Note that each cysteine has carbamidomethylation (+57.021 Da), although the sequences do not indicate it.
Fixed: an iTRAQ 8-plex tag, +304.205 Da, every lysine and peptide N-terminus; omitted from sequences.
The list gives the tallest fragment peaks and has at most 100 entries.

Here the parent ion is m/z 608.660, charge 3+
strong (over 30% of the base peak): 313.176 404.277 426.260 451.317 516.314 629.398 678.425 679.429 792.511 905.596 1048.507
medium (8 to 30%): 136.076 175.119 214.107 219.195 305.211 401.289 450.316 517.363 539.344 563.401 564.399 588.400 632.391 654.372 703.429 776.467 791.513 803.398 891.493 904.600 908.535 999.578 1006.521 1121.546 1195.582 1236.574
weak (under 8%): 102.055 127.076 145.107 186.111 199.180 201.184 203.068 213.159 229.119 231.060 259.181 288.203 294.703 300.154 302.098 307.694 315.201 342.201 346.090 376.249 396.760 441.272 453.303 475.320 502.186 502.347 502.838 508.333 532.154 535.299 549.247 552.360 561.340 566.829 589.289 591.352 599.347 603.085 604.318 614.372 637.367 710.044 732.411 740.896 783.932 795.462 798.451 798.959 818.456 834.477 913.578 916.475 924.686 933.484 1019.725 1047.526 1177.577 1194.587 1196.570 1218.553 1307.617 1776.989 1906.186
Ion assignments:
175.119 → y1 +R
288.203 → y2 +L
401.289 → y3 +I
516.314 → y4 +D
629.398 → y5 +L
315.201 → y5++
776.467 → y6 +F
891.493 → y7 +D
1006.521 → y8 +N[+0.9840]
1121.546 → y9 +D
1236.574 → y10 +D
1307.617 → y11 +A
404.277 → b1 +V
517.363 → b2 +L
588.400 → b3 +A
703.429 → b4 +D
818.456 → b5 +D
933.484 → b6 +N[+0.9840]
1048.507 → b7 +D
1195.582 → b8 +F
1218.553 → y10-H2O
1177.577 → b8-H2O
300.154 → internal-LAD
302.098 → internal-ADD
342.201 → internal-LDI
346.090 → internal-DDN[+0.9840]
305.211 → intact tag
Putative peptide: VLADDN[+0.9840]DFLDILR
Probability correct: 0.99
Modifications: deamidation on N6; Elemental formula: C74[13C]7H130N19[15N]O27; Calculated mass: 1822.9619 Da; Backbone bonds with an ion: 12 of 12; Protein match: Uncharacterized protein (PHATRDRAFT_47648, B7G4E3); Order taken from the database: none

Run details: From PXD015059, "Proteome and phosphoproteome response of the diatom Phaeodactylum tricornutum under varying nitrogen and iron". Sampled organism(s): Phaeodactylum tricornutum. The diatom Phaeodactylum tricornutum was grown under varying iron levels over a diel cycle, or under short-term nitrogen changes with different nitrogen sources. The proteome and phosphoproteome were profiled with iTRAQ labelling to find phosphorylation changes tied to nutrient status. Sample details: material: cells. Proteolysis: trypsin. The instrument used was LTQ Orbitrap Velos.